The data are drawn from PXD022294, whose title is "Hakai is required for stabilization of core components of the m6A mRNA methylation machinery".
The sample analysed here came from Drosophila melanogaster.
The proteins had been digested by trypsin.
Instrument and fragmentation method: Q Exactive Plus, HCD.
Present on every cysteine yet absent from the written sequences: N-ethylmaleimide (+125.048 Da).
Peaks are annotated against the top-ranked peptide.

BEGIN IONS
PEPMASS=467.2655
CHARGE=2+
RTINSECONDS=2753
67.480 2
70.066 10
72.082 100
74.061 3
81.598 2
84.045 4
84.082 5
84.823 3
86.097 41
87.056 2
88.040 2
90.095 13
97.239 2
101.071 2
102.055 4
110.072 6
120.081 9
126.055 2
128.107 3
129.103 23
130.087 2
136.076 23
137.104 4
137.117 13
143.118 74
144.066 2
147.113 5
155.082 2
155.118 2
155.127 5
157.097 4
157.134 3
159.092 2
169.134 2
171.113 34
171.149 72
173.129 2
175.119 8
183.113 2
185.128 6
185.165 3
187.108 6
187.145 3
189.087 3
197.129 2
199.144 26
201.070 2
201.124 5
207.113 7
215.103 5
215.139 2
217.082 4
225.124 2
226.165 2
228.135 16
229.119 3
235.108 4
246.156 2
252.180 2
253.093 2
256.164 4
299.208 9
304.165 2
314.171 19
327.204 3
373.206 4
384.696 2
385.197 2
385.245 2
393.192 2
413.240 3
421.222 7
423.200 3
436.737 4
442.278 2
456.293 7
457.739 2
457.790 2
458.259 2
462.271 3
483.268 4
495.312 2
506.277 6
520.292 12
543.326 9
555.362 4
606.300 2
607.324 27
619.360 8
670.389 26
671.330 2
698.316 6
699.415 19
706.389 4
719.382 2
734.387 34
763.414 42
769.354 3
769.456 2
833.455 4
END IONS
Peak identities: {"175.119": "y1 +R", "246.156": "y2 +A", "393.192": "y3 +M(+15.99)", "506.277": "y4 +L", "607.324": "y5 +T", "304.165": "y5++", "706.389": "y6 +V", "763.414": "y7 +G", "171.113": "b2 +AV", "228.135": "b3 +G", "327.204": "b4 +V", "442.278": "y4-CH4SO", "543.326": "y5-CH4SO", "699.415": "y7-CH4SO", "373.206": "y7-H2O++", "143.118": "a2", "299.208": "a4", "458.259": "precursor-H2O++", "129.103": "int. VG-CO", "157.097": "int. VG", "173.129": "int. VT-CO", "183.113": "int. VT-H2O", "187.145": "int. TL-CO", "197.129": "int. TL-H2O", "201.124": "int. VT", "215.139": "int. TL", "256.164": "int. VGV", "72.082": "immonium V", "74.061": "immonium T", "86.097": "immonium L/I"}
Rank 1: AVGVTLM(+15.99)AR
Conf.: 99%
Precursor error: +5.5 ppm
Bond coverage: 7 of 8
Source protein: RE24176p (Dmel\CG2201, Q8IMF4)
Residues: 134-142
Taxon: Drosophila melanogaster
Order not shown by the fragments: A1-V2
Further peaks fit a co-eluting peptide: VVDVVVM(+15.99)R, charge 2, m/z 466.77; its peaks: b2 199.144, b3 314.171, b4 413.240, y3 421.222, y4 520.292, y5 619.360, y6 734.387, y7 833.455